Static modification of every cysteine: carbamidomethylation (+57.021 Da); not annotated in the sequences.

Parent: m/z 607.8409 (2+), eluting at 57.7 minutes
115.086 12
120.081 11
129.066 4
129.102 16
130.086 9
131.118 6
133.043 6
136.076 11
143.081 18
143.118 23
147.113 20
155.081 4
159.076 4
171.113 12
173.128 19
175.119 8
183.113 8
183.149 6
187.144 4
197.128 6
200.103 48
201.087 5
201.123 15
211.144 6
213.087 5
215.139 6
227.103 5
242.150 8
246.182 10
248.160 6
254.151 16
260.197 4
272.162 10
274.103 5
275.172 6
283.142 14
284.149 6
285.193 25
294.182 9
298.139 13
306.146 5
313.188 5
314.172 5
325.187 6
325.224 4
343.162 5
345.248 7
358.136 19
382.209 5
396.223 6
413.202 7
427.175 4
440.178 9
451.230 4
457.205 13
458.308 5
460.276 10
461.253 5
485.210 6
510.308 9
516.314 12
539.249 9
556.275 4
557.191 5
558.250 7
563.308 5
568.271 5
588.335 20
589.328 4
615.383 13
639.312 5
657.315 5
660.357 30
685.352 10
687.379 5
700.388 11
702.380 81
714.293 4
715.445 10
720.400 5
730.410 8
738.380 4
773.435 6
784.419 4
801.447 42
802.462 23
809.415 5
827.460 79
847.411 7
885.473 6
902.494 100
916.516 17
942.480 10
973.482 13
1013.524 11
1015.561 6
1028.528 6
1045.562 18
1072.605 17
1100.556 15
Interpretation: AAGLTVNGADVVK (secure)
Mods: none | Chemical formula: C52H91N15O18 | Precursor error: +0.5 ppm | Share of listed intensity explained: 42% | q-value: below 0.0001
Interpreted peaks: {"902.494": "y9", "702.380": "y7", "200.103": "b3", "801.447": "y8", "285.193": "a4", "588.335": "y6", "147.113": "y1", "358.136": "int. NGAD", "143.081": "b2", "1072.605": "y11", "129.102": "y1-H2O", "115.086": "a2", "685.352": "y7-NH3", "246.182": "y2", "460.276": "y4", "130.086": "y1-NH3", "242.150": "int. AGL", "345.248": "y3", "885.473": "y9-NH3", "396.223": "b5-H2O", "314.172": "int. DVV", "313.188": "b4", "343.162": "int. GADV", "784.419": "y8-NH3", "738.380": "b9-NH3"}
Likely also present: ISADPDVGQALK/2 at m/z 607.32, with b2 201.123, y2 260.197, b3 272.162, y5 516.314, y6 615.383, y7 730.410, y8 827.460, y10 1013.524, y11 1100.556

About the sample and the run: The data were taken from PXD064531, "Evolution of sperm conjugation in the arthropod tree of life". Sample details: organism: Cuerna striata; material: spermatostyles (pooled from several males); extract: SDS-PAGE gel slice, in-gel tryptic digest; fraction: gel slice 3. Protease used: trypsin. Acquired on Orbitrap Fusion Lumos.